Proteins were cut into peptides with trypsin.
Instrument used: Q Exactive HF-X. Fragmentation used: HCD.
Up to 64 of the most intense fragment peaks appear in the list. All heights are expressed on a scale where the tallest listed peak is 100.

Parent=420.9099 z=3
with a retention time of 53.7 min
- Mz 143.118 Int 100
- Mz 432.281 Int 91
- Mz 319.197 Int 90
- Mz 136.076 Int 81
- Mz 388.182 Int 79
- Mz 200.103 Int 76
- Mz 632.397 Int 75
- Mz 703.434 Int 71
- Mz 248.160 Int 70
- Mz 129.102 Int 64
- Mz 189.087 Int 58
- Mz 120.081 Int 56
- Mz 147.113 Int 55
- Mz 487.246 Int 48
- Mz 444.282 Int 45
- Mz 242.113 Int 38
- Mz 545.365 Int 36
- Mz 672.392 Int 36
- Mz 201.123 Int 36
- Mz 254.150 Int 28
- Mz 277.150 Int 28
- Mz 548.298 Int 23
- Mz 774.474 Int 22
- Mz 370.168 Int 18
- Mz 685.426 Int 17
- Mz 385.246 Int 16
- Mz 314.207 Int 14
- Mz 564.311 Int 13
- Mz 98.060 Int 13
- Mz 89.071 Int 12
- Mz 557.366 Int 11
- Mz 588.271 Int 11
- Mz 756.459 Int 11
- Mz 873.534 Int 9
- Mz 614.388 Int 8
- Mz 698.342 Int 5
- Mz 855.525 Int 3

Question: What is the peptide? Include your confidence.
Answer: STAQVAASLLATK
Conf.: 99%

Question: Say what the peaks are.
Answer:
m/z 432.281: y4
m/z 319.197: y3
m/z 388.182: b4
m/z 200.103: int. AQ
m/z 632.397: y6
m/z 703.434: y7
m/z 248.160: y2
m/z 129.102: y1-H2O
m/z 189.087: b2
m/z 147.113: y1
m/z 487.246: b5
m/z 242.113: b3-H2O
m/z 545.365: y5
m/z 201.123: int. SL
m/z 774.474: y8
m/z 370.168: b4-H2O
m/z 685.426: y7-H2O
m/z 385.246: int. ASLL
m/z 314.207: int. SLL
m/z 756.459: y8-H2O
m/z 873.534: y9
m/z 614.388: y6-H2O
m/z 698.342: b8-H2O
m/z 855.525: y9-H2O

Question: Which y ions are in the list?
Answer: y1, y2, y3, y4, y5, y6, y7, y8 and y9.